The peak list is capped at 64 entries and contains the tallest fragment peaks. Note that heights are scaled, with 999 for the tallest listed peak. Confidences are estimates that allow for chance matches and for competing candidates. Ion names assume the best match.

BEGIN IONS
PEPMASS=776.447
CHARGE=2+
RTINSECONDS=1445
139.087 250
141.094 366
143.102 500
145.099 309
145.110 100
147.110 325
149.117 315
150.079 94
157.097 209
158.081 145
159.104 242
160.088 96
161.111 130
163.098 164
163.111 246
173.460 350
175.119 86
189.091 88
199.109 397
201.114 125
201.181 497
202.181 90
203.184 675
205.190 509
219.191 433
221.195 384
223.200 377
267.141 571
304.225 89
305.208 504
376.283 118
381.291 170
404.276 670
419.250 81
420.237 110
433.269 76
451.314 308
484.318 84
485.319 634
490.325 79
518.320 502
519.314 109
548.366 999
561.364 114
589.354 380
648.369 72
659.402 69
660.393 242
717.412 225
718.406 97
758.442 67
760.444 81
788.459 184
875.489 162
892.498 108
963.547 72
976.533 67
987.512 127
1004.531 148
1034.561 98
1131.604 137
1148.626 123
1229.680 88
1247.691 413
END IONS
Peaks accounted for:
mz,ion
451.314,y1
548.366,y2
892.498,y6
963.547,y7
1034.561,y8
1148.626,y9
404.276,b1
518.320,b2
589.354,b3
660.393,b4
717.412,b5
788.459,b6
875.489,b7
1004.531,b8
659.402,y3-H2O
1131.604,y9-NH3
987.512,b8-NH3
376.283,a1
490.325,a2
561.364,a3
976.533,a8
305.208,intact tag
Top hit: [iTRAQ8plex]-VNAAGASEPK[iTRAQ8plex] 99%
Mods: an iTRAQ 8-plex tag on the N-terminus and an iTRAQ 8-plex tag on K10
Explained intensity: 35%
Neutral mass: 1550.879 Da

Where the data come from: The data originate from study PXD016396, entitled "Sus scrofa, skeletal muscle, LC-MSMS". Species: Sus scrofa domesticus. Experimental condition: run type: fraction series; strain: Duroc x Landrace x Large White crossbred; material: longissimus dorsi skeletal muscle; multiplexed diets: control (1.31% lysine), lysine deficiency (0.83% lysine), lysine rescue, pooled reference; fraction: 8. Digestion: trypsin. Spectra were recorded on Orbitrap Fusion using HCD fragmentation.